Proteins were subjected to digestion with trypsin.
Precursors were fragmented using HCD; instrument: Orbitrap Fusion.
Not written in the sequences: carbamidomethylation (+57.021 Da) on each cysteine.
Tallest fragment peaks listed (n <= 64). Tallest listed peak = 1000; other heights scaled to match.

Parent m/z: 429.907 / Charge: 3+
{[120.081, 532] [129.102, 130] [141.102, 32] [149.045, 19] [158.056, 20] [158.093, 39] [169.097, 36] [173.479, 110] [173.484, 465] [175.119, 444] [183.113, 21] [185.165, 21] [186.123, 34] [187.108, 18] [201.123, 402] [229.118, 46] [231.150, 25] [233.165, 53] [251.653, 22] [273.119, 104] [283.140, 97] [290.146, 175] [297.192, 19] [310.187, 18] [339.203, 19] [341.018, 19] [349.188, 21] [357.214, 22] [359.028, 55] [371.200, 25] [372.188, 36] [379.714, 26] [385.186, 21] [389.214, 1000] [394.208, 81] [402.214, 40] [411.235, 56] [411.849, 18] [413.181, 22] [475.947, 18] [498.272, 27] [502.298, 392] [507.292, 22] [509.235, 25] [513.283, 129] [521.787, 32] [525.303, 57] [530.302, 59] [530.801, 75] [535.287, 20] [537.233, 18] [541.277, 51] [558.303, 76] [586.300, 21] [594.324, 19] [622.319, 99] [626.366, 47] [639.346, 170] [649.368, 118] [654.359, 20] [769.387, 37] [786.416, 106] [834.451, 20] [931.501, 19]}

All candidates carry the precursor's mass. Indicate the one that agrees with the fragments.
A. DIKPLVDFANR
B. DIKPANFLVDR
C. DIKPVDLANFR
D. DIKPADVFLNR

Choose B, DIKPANFLVDR.

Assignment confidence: 99%
Labelled peaks: 120.081 -> immonium F; 141.102 -> internal PA-28; 158.093 -> y1-17; 169.097 -> internal PA; 175.119 -> y1; 201.123 -> a2; 229.118 -> b2; 251.653 -> y4^2; 273.119 -> y2-17; 283.140 -> internal PAN; 290.146 -> y2; 297.192 -> internal KPA; 339.203 -> b3-18; 357.214 -> b3; 371.200 -> y3-18; 372.188 -> y3-17; 389.214 -> y3; 411.235 -> internal KPAN; 502.298 -> y4; 507.292 -> b5-18; 521.787 -> y9-17^2; 525.303 -> b5; 530.302 -> y9^2; 530.801 -> y9^2+i; 622.319 -> b6-17; 639.346 -> b6; 649.368 -> y5; 769.387 -> b7-17; 786.416 -> b7; 834.451 -> y7; 931.501 -> y8